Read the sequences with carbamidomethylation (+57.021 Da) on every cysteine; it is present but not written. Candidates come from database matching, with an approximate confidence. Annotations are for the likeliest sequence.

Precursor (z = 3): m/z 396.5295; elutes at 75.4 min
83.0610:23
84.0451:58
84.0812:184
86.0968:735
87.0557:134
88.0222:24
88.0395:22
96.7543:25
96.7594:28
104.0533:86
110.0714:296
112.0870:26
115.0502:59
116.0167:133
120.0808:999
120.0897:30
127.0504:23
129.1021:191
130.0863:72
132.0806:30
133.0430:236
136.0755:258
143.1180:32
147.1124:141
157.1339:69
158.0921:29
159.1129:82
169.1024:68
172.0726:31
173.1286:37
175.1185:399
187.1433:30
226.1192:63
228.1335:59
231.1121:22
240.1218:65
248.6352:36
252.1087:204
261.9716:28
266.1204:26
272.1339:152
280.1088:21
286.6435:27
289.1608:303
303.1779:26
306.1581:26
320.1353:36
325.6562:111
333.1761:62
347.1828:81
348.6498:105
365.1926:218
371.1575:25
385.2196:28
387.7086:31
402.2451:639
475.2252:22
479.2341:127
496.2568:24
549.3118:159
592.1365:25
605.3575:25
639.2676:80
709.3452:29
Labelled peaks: [(175.1185, "y1"), (289.1608, "y2"), (402.2451, "y3"), (549.3118, "y4"), (709.3452, "y5"), (252.1087, "b2"), (365.1926, "b3"), (479.2341, "b4"), (240.1218, "b4^2"), (639.2676, "b5"), (320.1353, "b5^2"), (158.0921, "y1-NH3"), (272.1339, "y2-NH3"), (385.2196, "y3-NH3"), (347.1828, "b3-H2O"), (231.1121, "b4-H2O^2"), (228.1335, "NI internal"), (86.0968, "immonium L/I"), (87.0557, "immonium N"), (110.0714, "immonium H"), (112.0870, "immonium R-NH3"), (120.0808, "immonium F"), (133.0430, "immonium C(cam)")]
Best match: HNINCFINR, 99%
Formula: C50H78N18O14S; Monoisotopic mass: 1186.5666 Da; Error: +0.1 ppm; Share of listed intensity explained: 68%; Backbone bonds with an ion: 7 of 8; Protein: T-complex protein 1 subunit beta (TRIADDRAFT_61824, B3SC24); Position in protein: 316-324; Precursor neutral mass: 1186.567 Da; Order not shown by the fragments: H1-N2

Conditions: This sample is of Trichoplax sp. H2 origin. Sample details: material: whole animals. The protease here was trypsin. Note that the data were acquired on Q Exactive with HCD fragmentation.